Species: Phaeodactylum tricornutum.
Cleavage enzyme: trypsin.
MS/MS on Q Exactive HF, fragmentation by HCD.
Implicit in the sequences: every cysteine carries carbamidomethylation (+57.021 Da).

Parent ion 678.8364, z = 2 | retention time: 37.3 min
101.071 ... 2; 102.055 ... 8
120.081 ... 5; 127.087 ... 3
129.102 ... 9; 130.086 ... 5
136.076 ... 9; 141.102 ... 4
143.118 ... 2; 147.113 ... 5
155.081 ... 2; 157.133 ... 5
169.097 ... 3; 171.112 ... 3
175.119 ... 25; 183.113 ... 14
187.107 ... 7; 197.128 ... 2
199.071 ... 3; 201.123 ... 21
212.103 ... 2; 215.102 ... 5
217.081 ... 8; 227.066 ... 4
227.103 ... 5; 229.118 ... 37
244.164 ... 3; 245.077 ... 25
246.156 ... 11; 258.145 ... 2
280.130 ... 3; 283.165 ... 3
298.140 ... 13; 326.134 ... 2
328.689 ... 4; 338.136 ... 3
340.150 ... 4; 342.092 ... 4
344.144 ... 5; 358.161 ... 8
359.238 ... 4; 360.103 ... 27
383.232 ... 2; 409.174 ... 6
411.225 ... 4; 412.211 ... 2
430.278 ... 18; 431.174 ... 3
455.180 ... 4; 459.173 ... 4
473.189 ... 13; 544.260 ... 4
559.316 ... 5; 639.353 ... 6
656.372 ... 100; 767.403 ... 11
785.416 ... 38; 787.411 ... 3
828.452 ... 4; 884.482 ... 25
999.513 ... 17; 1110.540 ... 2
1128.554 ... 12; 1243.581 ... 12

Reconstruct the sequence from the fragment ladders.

Neutral mass 1355.658 Da (precursor m/z 678.8364, 2+).

Reading the y ions from the C-terminus, with water plus a proton (19.018) as the start:
y1 175.119: +156.101 = R
y2 246.156: +71.037 = A
y3 359.238: +113.082 = L/I
y4 430.278: +71.040 = A
y5 559.316: +129.038 = E
y6 656.372: +97.056 = P
y7 785.416: +129.044 = E
y8 884.482: +99.066 = V
y9 999.513: +115.031 = D
y10 1128.554: +129.041 = E
y11 1243.581: +115.027 = D
What is left from the last y ion to MH+: 113.08 = L/I

With a proton (1.007) as the starting point, the b ladder from the N-terminus reads:
b2 229.118: +228.111 = maybe D + L/I, or E + V, or M + P; order not shown
b3 358.161: +129.043 = E
b4 473.189: +115.028 = D

Spectrum assigned to LDEDVEPEAIAR (calc. 1355.657 Da). The mass differences alone cannot distinguish L from I.

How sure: 99%
Peak annotations: immonium E at 102.055 | y1 at 175.119 | internal DV-CO at 187.107 | a2 at 201.123 | internal DV at 215.102 | internal DE-CO at 217.081 | internal DE-H2O at 227.066 | internal EP at 227.103 | b2 at 229.118 | internal DE at 245.077 | y2 at 246.156 | internal PEA-H2O at 280.130 | internal PEA at 298.140 | internal EDV-H2O at 326.134 | y6++ at 328.689 | b3-H2O at 340.150 | internal DED-H2O at 342.092 | internal EDV at 344.144 | b3 at 358.161 | y3 at 359.238 | internal DED at 360.103 | internal PEAI at 411.225 | y4 at 430.278 | b4-H2O at 455.180 | internal DEDV at 459.173 | b4 at 473.189 | y5 at 559.316 | y6-NH3 at 639.353 | y6 at 656.372 | y7-H2O at 767.403 | y7 at 785.416 | y8 at 884.482 | y9 at 999.513 | y10-H2O at 1110.540 | y10 at 1128.554 | y11 at 1243.581